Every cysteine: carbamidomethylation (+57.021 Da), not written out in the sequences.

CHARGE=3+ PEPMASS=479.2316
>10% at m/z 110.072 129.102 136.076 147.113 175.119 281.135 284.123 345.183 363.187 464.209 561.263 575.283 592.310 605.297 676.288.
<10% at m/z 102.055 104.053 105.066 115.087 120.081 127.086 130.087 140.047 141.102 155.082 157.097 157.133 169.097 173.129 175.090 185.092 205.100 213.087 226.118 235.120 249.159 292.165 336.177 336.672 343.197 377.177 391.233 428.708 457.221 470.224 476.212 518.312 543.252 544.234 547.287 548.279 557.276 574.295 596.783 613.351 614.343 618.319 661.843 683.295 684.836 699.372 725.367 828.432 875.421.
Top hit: YKVSNPADPSSDR
ID confidence: 98%
Chemical formula: C60H94N18O23
Error: -0.7 ppm
Explained intensity: 58%
From protein: transketolase (NEMVEDRAFT_v1g162417, A7RT86)
Protein positions: 59-71
Species: Nematostella vectensis
Order not fixed by the main ion series: Y1-K2, S4-N5, S11-D12
Assignments: y1 +R (175.12), y3 +SD (377.18), y4 +S (464.21), y5 +P (561.26), y5 2+ (281.14), y6 +D (676.29), b2 +YK (292.17), b3 +V (391.23), b5 +SN (592.31), b6 2+ +P (345.18), b8 +AD (875.42), y5-H2O (543.25), y5-NH3 (544.23), b5-H2O (574.30), b5-NH3 (575.28), b6-H2O 2+ (336.18), b6-NH3 2+ (336.67), PA-CO internal (141.10), PS-CO internal (157.10), PA internal (169.10), PS internal (185.09), DP internal (213.09), PAD internal (284.12), Imm-Y (136.08)

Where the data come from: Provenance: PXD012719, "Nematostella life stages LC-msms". Source organism: Nematostella vectensis. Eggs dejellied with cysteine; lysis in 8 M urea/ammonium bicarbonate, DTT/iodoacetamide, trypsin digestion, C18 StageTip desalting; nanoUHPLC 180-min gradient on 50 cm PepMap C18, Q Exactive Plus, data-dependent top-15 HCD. The digesting enzyme was trypsin. How were the ions fragmented? By HCD.